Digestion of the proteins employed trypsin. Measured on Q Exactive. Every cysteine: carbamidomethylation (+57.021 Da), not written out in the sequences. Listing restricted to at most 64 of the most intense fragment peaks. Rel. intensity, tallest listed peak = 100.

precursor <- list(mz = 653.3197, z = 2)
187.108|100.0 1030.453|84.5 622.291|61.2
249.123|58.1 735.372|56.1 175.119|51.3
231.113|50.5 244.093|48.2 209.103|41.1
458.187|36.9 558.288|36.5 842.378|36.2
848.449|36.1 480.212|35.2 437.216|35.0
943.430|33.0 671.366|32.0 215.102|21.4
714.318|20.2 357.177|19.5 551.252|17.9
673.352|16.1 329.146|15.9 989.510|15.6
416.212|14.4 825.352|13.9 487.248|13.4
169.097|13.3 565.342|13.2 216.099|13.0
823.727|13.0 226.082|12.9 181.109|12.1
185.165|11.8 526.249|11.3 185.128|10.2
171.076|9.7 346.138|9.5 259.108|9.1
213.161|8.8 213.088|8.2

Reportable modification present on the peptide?
Yes. To report: oxidation on M10.

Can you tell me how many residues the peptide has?
12 residues in total.

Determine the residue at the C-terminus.
Lysine (K)

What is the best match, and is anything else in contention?
- DVNELLAAGM(+15.99)EK (very high, 99%)

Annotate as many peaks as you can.
187.108 [a2]; 215.102 [b2]; 329.146 [b3]; 357.177 [NEL internal]; 416.212 [y8-NH3²⁺]; 458.187 [b4]; 480.212 [y4]; 487.248 [y5-CH4SO]; 551.252 [y5]; 558.288 [y6-CH4SO]; 622.291 [y6]; 735.372 [y7]; 848.449 [y8]
Likely interfering peptide: EFSTQNYFDR, charge 2, m/z 653.79; its peaks: 175.119 [y1]; 437.216 [y3]; 714.318 [y5]; 842.378 [y6]; 943.430 [y7]